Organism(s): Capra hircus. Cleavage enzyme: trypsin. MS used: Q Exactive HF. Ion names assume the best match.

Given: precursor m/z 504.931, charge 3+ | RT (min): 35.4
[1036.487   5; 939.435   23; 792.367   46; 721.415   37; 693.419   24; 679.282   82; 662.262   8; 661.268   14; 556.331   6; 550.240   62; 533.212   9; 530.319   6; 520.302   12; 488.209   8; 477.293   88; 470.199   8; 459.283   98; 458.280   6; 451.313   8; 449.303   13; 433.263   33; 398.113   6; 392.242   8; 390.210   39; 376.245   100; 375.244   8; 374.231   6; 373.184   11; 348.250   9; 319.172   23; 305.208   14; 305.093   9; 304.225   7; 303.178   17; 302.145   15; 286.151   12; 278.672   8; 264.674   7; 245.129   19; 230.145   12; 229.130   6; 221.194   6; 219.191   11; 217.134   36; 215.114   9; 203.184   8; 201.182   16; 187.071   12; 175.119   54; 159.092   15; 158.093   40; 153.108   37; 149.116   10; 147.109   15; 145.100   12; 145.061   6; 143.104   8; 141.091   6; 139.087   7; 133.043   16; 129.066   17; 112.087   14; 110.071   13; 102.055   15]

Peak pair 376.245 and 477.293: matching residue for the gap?
Here the gap is 101.048, a match for threonine (T) with its residue mass of 101.048.

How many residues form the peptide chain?
A total of 11 residues.

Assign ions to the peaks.
102.055: immonium E, 112.087: immonium R-NH3, 129.066: GA internal, 133.043: immonium C(cam), 145.061: SG internal, 158.093: y1-NH3, 175.119: y1, 217.134: PF-CO internal, 229.130: y2-NH3, 245.129: PF internal, 286.151: y3-NH3, 303.178: y3, 305.093: C[Carbamidomethyl]SG internal, 373.184: y4-NH3, 376.245: b1, 390.210: y4, 449.303: a2, 459.283: b2-H2O, 477.293: b2, 533.212: y5-NH3, 550.240: y5, 661.268: y6-H2O, 662.262: y6-NH3, 679.282: y6, 693.419: a4, 721.415: b4, 792.367: y7, 939.435: y8, 1036.487: y9

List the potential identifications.
[iTRAQ8plex]-ATPFIEC[Carbamidomethyl]SGAR
Assignment confidence: 0.99

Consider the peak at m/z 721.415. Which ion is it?
For m/z 721.415, the assignment is b4: the first 4 residues (ATPF), charge 1+.